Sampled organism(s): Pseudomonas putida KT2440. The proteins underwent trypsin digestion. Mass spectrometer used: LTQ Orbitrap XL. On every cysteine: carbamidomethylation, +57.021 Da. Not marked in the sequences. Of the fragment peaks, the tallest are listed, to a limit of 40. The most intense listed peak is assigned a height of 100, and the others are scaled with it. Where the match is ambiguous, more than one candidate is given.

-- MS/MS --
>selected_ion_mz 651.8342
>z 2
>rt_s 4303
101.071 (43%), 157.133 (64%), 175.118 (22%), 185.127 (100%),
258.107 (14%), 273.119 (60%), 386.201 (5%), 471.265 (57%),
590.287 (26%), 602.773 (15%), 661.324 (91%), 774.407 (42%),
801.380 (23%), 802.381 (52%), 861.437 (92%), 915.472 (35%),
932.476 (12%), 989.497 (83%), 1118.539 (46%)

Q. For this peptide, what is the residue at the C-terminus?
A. Residue: arginine (R).

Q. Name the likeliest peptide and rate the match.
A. LAEGASLANTAER
Est. probability: 0.99

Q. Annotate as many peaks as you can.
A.
mz,ion
185.13,b2
861.44,y8
661.32,y6
989.50,y10
157.13,a2
1118.54,y11
774.41,y7
590.29,y5
175.12,y1
258.11,int AEG
932.48,y9
Apparently also in the isolation window: SGQLLSQDPAQR (2+), giving b3 273.12, b4 386.20, y4 471.27, y7 801.38